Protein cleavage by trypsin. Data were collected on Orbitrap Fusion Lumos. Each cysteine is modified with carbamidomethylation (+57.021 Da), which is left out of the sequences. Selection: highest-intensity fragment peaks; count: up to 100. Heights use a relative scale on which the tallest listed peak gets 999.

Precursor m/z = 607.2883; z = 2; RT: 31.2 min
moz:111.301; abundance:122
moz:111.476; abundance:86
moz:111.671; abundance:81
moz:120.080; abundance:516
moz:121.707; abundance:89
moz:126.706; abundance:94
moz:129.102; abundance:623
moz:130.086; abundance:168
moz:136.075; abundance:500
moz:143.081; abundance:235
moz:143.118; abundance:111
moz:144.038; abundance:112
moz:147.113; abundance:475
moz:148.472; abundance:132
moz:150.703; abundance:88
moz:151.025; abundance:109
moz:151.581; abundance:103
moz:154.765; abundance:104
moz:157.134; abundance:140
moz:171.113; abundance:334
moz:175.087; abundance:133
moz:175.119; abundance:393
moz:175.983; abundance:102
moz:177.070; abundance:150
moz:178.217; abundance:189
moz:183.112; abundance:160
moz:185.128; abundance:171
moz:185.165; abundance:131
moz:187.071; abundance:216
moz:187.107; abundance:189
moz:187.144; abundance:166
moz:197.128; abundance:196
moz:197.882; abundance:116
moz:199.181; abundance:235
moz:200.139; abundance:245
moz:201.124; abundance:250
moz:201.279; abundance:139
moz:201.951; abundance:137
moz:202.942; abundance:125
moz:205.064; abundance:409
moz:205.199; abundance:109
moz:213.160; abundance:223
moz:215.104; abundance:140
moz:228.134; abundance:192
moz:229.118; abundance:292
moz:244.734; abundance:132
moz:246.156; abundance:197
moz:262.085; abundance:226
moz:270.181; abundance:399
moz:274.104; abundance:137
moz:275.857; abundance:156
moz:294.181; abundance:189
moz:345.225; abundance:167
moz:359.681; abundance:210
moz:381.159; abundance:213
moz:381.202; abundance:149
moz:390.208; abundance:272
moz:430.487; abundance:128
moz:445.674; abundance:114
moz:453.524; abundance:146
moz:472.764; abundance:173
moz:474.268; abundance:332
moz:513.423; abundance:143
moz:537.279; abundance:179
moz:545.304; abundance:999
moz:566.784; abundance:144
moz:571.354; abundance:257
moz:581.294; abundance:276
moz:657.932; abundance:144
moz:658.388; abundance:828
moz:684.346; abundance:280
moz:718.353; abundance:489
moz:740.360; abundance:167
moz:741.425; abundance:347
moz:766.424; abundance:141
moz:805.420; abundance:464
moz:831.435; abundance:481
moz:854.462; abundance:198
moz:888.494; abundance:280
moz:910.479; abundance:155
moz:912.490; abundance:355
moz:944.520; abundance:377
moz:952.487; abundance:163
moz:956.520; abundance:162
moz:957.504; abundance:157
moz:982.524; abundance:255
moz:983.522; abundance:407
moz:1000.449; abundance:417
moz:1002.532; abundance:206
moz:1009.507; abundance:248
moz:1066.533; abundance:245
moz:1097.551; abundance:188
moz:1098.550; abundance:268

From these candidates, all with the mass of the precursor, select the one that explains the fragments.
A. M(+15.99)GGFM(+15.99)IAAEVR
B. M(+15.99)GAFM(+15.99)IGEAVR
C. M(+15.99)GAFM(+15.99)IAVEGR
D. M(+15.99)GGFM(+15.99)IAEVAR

D
b and y ions with a match: 10 for A, 6 for B, 4 for C and 12 for D.

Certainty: 99%
Fragment assignments: 120.08 is immonium F, 175.12 is y1, 177.07 is a2, 205.06 is b2, 246.16 is y2, 262.09 is b3, 345.23 is y3, 474.27 is y4, 545.30 is y5, 658.39 is y6, 741.43 is y7-64, 805.42 is y7, 888.49 is y8-64, 952.49 is y8, 1002.53 is y10-64, 1009.51 is y9, 1066.53 is y10